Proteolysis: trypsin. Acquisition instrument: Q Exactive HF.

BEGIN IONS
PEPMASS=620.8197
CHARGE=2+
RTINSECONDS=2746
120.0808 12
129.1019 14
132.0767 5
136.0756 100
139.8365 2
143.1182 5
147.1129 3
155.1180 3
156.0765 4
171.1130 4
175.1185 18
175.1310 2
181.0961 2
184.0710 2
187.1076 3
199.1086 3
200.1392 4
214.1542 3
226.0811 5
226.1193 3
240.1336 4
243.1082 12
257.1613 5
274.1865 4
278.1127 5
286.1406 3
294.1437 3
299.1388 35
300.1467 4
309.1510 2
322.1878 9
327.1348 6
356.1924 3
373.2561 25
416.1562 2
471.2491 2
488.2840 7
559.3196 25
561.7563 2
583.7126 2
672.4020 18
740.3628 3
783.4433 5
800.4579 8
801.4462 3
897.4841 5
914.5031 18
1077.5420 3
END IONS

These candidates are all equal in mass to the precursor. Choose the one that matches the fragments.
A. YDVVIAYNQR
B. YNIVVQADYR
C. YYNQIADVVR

Answer: C
Count of matched b and y ions: 1 for A, 2 for B and 9 for C.

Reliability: 99%
Identified fragments:
136.0756 imm Y
175.1185 y1
243.1082 internal NQ
257.1613 y2-NH3
274.1865 y2
278.1127 internal YN
286.1406 internal ADV
299.1388 a2
327.1348 b2
356.1924 internal NQI
373.2561 y3
471.2491 y4-NH3
488.2840 y4
559.3196 y5
672.4020 y6
783.4433 y7-NH3
800.4579 y7
897.4841 y8-NH3
914.5031 y8